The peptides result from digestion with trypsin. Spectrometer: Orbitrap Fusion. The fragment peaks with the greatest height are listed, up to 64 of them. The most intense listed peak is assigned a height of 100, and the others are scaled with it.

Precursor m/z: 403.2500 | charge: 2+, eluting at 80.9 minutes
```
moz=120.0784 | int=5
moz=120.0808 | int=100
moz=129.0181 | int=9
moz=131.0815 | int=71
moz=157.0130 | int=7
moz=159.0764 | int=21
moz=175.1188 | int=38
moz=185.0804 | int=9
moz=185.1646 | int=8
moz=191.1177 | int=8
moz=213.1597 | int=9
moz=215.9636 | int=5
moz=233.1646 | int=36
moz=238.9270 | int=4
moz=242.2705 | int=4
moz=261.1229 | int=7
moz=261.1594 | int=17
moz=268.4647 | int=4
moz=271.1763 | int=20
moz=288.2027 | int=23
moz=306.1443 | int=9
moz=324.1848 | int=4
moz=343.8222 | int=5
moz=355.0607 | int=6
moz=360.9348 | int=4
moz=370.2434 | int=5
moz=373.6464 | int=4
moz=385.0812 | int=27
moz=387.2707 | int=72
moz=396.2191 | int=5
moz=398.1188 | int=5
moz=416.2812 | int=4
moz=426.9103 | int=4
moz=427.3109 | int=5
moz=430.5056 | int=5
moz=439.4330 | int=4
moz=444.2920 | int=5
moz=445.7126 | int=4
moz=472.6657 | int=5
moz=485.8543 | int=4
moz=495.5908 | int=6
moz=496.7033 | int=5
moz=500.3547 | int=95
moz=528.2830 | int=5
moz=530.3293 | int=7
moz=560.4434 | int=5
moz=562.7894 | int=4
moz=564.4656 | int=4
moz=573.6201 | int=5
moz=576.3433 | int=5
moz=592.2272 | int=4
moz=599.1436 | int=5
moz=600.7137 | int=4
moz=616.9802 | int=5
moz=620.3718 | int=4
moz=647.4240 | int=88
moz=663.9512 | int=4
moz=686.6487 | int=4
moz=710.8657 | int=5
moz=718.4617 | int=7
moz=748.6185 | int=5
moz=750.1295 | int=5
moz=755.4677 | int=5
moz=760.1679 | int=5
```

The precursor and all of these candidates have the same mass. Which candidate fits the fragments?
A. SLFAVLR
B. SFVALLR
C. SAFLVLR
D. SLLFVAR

C, which is SAFLVLR.

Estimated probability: 0.99
Labelled peaks: Imm-F 120.0808; a2+ 131.0815; b2+ 159.0764; y1+ 175.1188; internal LV-CO 185.1646; internal LV 213.1597; internal FL-CO 233.1646; internal FL 261.1594; y2-NH3+ 271.1763; y2+ 288.2027; b3+ 306.1443; y3-NH3+ 370.2434; y3+ 387.2707; y4+ 500.3547; y5+ 647.4240; y6+ 718.4617